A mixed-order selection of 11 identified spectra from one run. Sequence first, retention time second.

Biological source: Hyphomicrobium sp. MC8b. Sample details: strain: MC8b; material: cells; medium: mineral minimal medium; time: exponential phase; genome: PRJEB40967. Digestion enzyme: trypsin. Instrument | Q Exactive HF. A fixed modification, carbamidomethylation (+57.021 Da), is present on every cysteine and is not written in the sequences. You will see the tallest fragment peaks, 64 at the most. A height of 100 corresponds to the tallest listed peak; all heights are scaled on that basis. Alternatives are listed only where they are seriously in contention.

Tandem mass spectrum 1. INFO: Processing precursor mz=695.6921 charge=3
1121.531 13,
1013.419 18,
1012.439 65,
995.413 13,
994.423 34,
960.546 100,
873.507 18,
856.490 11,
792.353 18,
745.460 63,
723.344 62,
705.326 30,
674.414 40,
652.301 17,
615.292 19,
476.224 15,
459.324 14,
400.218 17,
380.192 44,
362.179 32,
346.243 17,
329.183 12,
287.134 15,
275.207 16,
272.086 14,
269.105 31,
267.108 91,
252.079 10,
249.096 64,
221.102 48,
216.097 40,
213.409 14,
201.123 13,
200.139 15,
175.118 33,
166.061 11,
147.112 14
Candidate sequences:
  EHLNTGASSDISQATNIAKK (99%)
Annotation: y1 (147.112), int AK (200.139), int IS (201.123), int NT (216.097), b2-H2O (249.096), b2 (267.108), y2 (275.207), int SQA (287.134), int LNT (329.183), y3 (346.243), b7^2+ (362.179), b3 (380.192), int ISQA (400.218), y4 (459.324), b4-H2O (476.224), b6 (652.301), y6 (674.414), b7-H2O (705.326), b7 (723.344), y7 (745.460), b8-H2O (792.353), y8-NH3 (856.490), y8 (873.507), y9 (960.546), b10-H2O (994.423), b10-NH3 (995.413), b10 (1012.439)
Retention time: 31.6 min

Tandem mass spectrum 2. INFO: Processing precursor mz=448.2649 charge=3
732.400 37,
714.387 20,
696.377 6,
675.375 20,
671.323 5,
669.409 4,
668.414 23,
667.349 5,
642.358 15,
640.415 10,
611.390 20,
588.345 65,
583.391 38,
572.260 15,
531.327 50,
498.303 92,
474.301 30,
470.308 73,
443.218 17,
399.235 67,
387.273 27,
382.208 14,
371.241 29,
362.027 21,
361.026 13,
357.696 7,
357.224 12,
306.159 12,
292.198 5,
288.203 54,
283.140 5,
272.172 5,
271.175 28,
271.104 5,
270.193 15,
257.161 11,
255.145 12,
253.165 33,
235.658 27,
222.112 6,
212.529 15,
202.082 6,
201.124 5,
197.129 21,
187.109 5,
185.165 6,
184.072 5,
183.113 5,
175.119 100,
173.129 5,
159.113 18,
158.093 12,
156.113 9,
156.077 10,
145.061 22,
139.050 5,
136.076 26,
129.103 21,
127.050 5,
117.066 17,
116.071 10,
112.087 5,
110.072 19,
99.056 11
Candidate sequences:
  IREVIGSGGSVIR (99%)
Annotation: imm R-NH3 (112.087), int GS-CO (117.066), int GS-H2O (127.050), int GS (145.061), y1-NH3 (158.093), int SV-CO (159.113), y1 (175.119), int GSG-H2O (184.072), int SV (187.109), int GSG (202.082), b2-NH3 (253.165), y5-H2O^2+ (257.161), b2 (270.193), y2-NH3 (271.175), y2 (288.203), y8-H2O^2+ (357.696), a3 (371.241), b3-NH3 (382.208), y3 (387.273), b3 (399.235), a4 (470.308), y4 (474.301), b4 (498.303), y5 (531.327), a5 (583.391), y6 (588.345), b5 (611.390), a6 (640.415), b6 (668.414), y7 (675.375), y8-H2O (714.387), y8 (732.400)
Retention time: 33.1 min

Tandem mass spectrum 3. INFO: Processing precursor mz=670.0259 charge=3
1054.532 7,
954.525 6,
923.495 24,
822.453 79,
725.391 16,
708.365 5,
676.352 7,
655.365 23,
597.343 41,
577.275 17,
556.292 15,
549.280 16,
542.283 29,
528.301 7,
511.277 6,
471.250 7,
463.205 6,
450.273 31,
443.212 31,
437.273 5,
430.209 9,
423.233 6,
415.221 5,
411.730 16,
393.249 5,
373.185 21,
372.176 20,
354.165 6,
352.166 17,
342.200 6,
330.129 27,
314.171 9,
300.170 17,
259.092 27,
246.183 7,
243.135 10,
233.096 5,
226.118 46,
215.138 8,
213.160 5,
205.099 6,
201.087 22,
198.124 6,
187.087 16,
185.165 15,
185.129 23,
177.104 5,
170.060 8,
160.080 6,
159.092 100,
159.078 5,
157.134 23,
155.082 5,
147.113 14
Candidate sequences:
  LAEEIVIWMTPQFGFVK (99%)
Annotation: y1 (147.113), a2 (157.134), imm W (159.092), int FG-CO (177.104), b2 (185.129), int IV-CO (185.165), int PQ-CO (198.124), int AE (201.087), int FG (205.099), int IV (213.160), int EI-CO (215.138), int PQ (226.118), int MT (233.096), int EI (243.135), y2 (246.183), int EE (259.092), int IW (300.170), b3 (314.171), int AEE (330.129), int EIV (342.200), int FGF (352.166), int EEI-H2O (354.165), int EEI (372.176), int PQF (373.185), y3 (393.249), y7^2+ (411.730), a4 (415.221), int PQFG (430.209), b4 (443.212), y4 (450.273), a5 (528.301), b5 (556.292), int PQFGF (577.275), y5 (597.343), b6 (655.365), y6-NH3 (708.365), y6 (725.391), y7 (822.453), y8 (923.495), b8 (954.525), y9 (1054.532)
Retention time: 88.1 min

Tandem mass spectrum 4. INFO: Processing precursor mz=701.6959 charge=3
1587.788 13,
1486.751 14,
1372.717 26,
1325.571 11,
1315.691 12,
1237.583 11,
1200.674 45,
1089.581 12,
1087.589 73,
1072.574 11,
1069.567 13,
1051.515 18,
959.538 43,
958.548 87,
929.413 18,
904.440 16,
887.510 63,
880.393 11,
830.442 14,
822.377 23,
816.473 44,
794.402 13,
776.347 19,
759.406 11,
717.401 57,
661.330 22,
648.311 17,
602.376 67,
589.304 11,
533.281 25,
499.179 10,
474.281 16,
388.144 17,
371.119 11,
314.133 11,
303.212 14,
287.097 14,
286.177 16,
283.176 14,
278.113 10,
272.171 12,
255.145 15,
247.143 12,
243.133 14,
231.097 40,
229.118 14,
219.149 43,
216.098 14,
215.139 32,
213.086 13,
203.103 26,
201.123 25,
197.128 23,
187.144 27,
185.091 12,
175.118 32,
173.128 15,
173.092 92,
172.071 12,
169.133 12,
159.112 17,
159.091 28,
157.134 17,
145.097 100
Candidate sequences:
  TALTETNGDIEAAVDWLRK (99%)
Annotation: a2 (145.097), imm W (159.091), int NG (172.071), b2 (173.092), int LT-CO (187.144), int LT-H2O (197.128), int DI-CO (201.123), int TE-CO (203.103), int TE-H2O (213.086), int LT (215.139), int TN (216.098), int DI (229.118), int TE (231.097), int IE (243.133), b3 (286.177), int NGD (287.097), y2 (303.212), int TNGD (388.144), y4 (602.376), y5 (717.401), y14^2+ (794.402), y6 (816.473), y7 (887.510), y8 (958.548), y9-H2O (1069.567), y9 (1087.589), y10 (1200.674), y11 (1315.691), y12 (1372.717), y13 (1486.751), y14 (1587.788)
Retention time: 79.5 min

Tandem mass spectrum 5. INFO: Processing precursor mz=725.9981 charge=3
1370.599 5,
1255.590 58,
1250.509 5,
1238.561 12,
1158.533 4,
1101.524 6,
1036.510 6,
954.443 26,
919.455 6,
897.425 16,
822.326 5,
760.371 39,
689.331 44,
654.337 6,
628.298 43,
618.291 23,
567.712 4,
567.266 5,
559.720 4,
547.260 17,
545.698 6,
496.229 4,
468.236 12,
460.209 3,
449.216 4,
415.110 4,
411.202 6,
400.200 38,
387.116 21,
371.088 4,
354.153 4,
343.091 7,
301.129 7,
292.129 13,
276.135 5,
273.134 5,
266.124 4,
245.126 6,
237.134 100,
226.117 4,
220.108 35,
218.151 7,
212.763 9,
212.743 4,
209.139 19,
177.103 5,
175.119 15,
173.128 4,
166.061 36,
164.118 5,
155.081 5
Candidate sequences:
  VHYAGFMDPGFGHAAAGGNGSR (99%)
Annotation: int PG (155.081), y1 (175.119), a2 (209.139), b2 (237.134), y2-NH3 (245.126), int GHA (266.124), int HY-CO (273.134), int AGF (276.135), int YAG (292.129), int HY (301.129), b3 (400.200), y10^2+ (449.216), int PGFGH (496.229), y6 (547.260), int PGFGHA (567.266), y7 (618.291), y14^2+ (628.298), y8 (689.331), y9 (760.371), y10 (897.425), y11 (954.443), y12 (1101.524), y13 (1158.533), y14-NH3 (1238.561), y14 (1255.590), y15 (1370.599)
Retention time: 44.0 min

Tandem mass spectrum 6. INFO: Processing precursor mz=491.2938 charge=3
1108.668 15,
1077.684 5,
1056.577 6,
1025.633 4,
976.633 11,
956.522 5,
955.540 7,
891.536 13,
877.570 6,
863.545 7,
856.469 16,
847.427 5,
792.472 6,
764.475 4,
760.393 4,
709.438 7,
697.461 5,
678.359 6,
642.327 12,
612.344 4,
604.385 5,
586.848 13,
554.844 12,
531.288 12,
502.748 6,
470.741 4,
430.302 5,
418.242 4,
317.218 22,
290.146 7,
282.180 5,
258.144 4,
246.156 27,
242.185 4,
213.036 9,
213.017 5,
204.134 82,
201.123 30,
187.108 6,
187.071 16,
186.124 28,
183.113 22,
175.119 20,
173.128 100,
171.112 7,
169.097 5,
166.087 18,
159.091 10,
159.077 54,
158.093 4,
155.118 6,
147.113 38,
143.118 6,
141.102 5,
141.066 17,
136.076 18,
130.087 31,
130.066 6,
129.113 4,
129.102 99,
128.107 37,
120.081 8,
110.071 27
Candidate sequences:
  VTVM(+15.99)TARPGILIGK (99%)
Annotation: y1-H2O (129.102), imm R (129.113), y1-NH3 (130.087), y1 (147.113), a2 (173.128), b2-H2O (183.113), y2-H2O (186.124), y2-NH3 (187.108), b2 (201.123), y2 (204.134), b3-H2O (282.180), y3 (317.218), y4 (430.302), y11-CH4SO^2+ (554.844), y11^2+ (586.848), y7 (697.461)
Retention time: 42.4 min

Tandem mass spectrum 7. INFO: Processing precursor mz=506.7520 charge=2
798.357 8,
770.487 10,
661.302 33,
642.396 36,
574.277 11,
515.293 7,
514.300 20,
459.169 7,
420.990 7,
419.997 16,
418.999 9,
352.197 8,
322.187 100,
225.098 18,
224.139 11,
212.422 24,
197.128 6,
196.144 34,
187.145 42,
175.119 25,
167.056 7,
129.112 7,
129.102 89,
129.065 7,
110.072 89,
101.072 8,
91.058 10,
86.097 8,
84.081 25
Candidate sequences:
  TLHSHDFR (99%)
Annotation: imm L/I (86.097), imm H (110.072), imm R (129.112), y1 (175.119), a2 (187.145), b2-H2O (197.128), int HS (225.098), y2 (322.187), b3 (352.197), y4 (574.277), y5 (661.302), y6 (798.357)
Retention time: 8.4 min

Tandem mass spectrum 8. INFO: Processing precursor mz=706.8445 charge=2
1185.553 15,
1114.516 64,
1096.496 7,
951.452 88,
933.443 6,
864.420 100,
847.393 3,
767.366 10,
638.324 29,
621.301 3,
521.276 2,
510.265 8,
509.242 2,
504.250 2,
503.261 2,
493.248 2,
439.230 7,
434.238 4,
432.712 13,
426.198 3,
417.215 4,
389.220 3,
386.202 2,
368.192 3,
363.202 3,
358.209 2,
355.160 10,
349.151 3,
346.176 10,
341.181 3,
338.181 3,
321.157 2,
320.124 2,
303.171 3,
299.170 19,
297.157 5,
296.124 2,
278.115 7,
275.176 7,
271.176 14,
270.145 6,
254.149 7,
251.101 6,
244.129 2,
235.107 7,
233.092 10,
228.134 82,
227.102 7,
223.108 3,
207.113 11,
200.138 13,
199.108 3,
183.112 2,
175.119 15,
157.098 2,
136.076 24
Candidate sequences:
  GGLAYSPEQATYR (99%)
Annotation: imm Y (136.076), y1 (175.119), int PE-CO (199.108), a3 (200.138), int AY-CO (207.113), int YS-CO (223.108), int PE (227.102), b3 (228.134), int YS-H2O (233.092), int AY (235.107), int YS (251.101), a4 (271.176), b4 (299.170), y2-NH3 (321.157), y2 (338.181), int PEQ (355.160), int PEQA (426.198), y7^2+ (432.712), y3 (439.230), y4 (510.265), y5-NH3 (621.301), y5 (638.324), y6 (767.366), y7-NH3 (847.393), y7 (864.420), y8-H2O (933.443), y8 (951.452), y9-H2O (1096.496), y9 (1114.516), y10 (1185.553)
Retention time: 40.8 min

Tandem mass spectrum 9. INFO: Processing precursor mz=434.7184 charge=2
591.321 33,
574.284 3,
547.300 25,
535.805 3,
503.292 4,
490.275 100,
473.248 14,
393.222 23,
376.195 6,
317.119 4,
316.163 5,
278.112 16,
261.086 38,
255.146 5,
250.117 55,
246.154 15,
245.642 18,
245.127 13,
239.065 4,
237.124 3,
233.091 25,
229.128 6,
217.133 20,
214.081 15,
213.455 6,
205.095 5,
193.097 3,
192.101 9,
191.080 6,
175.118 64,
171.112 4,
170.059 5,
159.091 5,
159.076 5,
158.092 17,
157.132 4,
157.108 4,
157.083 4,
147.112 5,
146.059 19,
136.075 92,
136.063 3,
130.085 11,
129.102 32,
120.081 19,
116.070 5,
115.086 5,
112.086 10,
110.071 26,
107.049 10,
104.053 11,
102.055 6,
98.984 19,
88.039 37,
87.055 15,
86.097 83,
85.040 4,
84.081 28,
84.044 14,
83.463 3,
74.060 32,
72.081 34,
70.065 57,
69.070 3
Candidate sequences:
  NYTPFAR (98%)
Annotation: imm P (70.065), imm T (74.060), a1 (87.055), imm R-NH3 (112.086), imm F (120.081), imm Y (136.075), y1-H2O (157.108), y1-NH3 (158.092), y1 (175.118), int PF-CO (217.133), y2-NH3 (229.128), int PF (245.127), y4^2+ (245.642), y2 (246.154), a2 (250.117), b2-NH3 (261.086), b2 (278.112), int PFA (316.163), y3-NH3 (376.195), y3 (393.222), y4-NH3 (473.248), y4 (490.275), y5 (591.321)
Retention time: 34.6 min

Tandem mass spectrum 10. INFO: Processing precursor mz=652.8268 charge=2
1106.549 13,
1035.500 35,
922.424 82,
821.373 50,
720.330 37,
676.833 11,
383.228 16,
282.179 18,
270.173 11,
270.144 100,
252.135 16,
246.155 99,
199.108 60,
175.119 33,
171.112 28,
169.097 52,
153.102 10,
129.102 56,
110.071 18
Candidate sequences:
  TPALTTGGGTSDAR (99%)
Annotation: int PA (169.097), a2 (171.112), y1 (175.119), b2 (199.108), y2 (246.155), b3-H2O (252.135), b3 (270.144), int PAL (282.179), b4 (383.228), y8 (720.330), y9 (821.373), y10 (922.424), y11 (1035.500), y12 (1106.549)
Retention time: 21.6 min

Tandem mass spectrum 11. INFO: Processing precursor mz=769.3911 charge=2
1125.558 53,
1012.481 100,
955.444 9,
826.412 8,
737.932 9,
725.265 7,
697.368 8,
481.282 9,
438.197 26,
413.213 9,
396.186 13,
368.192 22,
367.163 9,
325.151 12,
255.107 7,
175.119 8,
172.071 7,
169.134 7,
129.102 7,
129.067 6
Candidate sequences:
  GAGNLLGEEQSGHIR (99%)
Annotation: b2 (129.067), int GN (172.071), y1 (175.119), b5-NH3 (396.186), b5 (413.213), y6 (697.368), y7 (826.412), y8 (955.444), y9 (1012.481), y10 (1125.558)
Retention time: 31.9 min